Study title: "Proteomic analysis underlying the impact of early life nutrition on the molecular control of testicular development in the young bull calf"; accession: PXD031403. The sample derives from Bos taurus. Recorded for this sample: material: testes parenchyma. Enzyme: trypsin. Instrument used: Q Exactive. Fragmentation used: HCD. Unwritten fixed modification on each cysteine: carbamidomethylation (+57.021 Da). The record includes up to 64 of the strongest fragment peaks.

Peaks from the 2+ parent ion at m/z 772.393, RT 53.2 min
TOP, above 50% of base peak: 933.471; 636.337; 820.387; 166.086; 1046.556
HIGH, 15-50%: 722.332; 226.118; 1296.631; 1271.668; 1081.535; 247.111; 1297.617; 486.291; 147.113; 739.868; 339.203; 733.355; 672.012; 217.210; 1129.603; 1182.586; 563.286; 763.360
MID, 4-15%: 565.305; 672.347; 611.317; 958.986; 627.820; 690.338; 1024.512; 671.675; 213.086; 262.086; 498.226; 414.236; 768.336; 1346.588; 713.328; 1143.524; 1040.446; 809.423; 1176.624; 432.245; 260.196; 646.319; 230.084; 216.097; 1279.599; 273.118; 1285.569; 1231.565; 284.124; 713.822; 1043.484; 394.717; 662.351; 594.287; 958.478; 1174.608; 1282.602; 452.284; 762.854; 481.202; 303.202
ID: ASNPQILSSCPEIK, confident, 99%
PTMs: only the fixed ones; Chemical formula: C65H110N18O23S; Calculated mass: 1542.7712 Da; Backbone bonds with an ion: 10 of 13; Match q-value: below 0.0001; Protein's organism: Bos taurus
Peak labels: y(8) (933.471); y(11)^2 (636.337); y(7) (820.387); y(9) (1046.556); y(11) (1271.668); y(4) (486.291); y(1) (147.113); internal PQI (339.203); y(6) (733.355); b(6) (611.317); y(11)-NH3^2 (627.820); b(5) (498.226); y(2) (260.196); y(5) (646.319); b(3) (273.118); b(6)-NH3 (594.287); y(10) (1174.608); internal PQIL (452.284); b(5)-NH3 (481.202)